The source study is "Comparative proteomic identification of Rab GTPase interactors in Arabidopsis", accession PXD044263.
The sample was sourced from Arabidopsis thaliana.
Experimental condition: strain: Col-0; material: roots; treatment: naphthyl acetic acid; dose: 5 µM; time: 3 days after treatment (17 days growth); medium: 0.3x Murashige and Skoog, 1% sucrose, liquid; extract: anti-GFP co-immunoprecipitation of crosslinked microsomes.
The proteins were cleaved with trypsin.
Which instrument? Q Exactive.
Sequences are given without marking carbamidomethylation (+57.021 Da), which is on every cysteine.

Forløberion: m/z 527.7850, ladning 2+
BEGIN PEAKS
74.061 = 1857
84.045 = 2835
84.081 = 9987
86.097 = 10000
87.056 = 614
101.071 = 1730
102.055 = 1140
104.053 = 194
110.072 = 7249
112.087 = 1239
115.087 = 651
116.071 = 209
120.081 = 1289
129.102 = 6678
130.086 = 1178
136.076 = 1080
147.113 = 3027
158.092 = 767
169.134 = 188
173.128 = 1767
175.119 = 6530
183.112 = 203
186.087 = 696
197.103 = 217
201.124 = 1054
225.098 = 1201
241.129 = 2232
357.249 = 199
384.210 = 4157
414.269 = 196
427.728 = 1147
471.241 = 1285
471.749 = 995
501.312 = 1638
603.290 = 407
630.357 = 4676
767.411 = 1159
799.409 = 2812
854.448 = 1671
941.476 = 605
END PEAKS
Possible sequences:
1. LSSHENLVR 99%
Molecular formula: C44H75N15O15; Theoretical neutral mass: 1053.5567 Da; Intensity explained: 59%; Backbone bonds with an ion: 6 of 8; Observed mass: 1053.555 Da; Residues whose order the peaks leave open: N6-V8
Assigned peaks:
BEGIN PEAKS
74.061 = 1857 ?
84.045 = 2835 Imm-E-H2O
84.081 = 9987 ?
86.097 = 10000 Imm-L/I
87.056 = 614 Imm-N
101.071 = 1730 ?
102.055 = 1140 Imm-E
104.053 = 194 ?
110.072 = 7249 Imm-H
112.087 = 1239 Imm-R-NH3
115.087 = 651 ?
116.071 = 209 ?
120.081 = 1289 ?
129.102 = 6678 ?
130.086 = 1178 ?
136.076 = 1080 ?
147.113 = 3027 ?
158.092 = 767 y(1)-NH3
169.134 = 188 ?
173.128 = 1767 a(2)
175.119 = 6530 y(1)
183.112 = 203 b(2)-H2O
186.087 = 696 ?
197.103 = 217 SH-CO internal
201.124 = 1054 b(2)
225.098 = 1201 SH internal
241.129 = 2232 ?
357.249 = 199 ?
384.210 = 4157 y(6) 2+
414.269 = 196 ?
427.728 = 1147 y(7) 2+
471.241 = 1285 y(8) 2+
471.749 = 995 ?
501.312 = 1638 y(4)
603.290 = 407 ?
630.357 = 4676 y(5)
767.411 = 1159 y(6)
799.409 = 2812 ?
854.448 = 1671 y(7)
941.476 = 605 y(8)
END PEAKS